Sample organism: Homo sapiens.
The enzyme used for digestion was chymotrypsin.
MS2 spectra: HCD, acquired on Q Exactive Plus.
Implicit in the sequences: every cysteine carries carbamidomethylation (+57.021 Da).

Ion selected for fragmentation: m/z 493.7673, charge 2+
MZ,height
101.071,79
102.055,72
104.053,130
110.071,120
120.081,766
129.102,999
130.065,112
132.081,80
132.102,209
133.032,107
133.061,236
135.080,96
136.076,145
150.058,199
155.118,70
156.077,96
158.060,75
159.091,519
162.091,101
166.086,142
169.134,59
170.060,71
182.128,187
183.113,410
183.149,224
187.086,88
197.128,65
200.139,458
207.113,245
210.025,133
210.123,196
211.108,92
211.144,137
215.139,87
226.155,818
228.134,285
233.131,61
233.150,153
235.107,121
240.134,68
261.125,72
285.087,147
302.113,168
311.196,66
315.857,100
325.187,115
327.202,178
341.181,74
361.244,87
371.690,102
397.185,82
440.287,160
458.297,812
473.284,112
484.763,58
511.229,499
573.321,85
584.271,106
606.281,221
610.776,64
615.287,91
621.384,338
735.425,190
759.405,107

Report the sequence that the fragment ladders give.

Precursor neutral mass is 985.520 Da (m/z 493.7673, charge state 2+).

y series (read from the C-terminus; start 19.018, water plus a proton):
y1 132.102: +113.084 = L/I
y2 233.150: +101.048 = T
y3 361.244: +128.094 = K
y4 458.297: +97.053 = P
y5 573.321: +115.024 = D
y6 759.405: +186.084 = W
Step from the final y ion to the whole peptide (MH+): 227.12 = a gap, perhaps A + R, or L/I + N, or Q + V

Putting the steps together: {227.12}WDPKTL. This is not a full sequence. L is written for L/I.

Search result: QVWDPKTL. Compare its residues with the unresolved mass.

227.12 = QV (calculated 227.127)
Calculated mass 985.523 Da; observed 985.520 Da.

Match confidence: 0.99
Assignments:
m/z 132.102: y1
m/z 233.150: y2
m/z 361.244: y3
m/z 458.297: y4
m/z 573.321: y5
m/z 759.405: y6
m/z 228.134: b2
m/z 215.139: y2-H2O
m/z 440.287: y4-H2O
m/z 371.690: y6-NH3++
m/z 210.123: b2-H2O
m/z 211.108: b2-NH3
m/z 397.185: b3-NH3
m/z 511.229: b4-H2O
m/z 101.071: a1
m/z 200.139: a2
m/z 484.763: parent-H2O++
m/z 327.202: internal PKT
m/z 341.181: internal DPK
m/z 159.091: Imm-W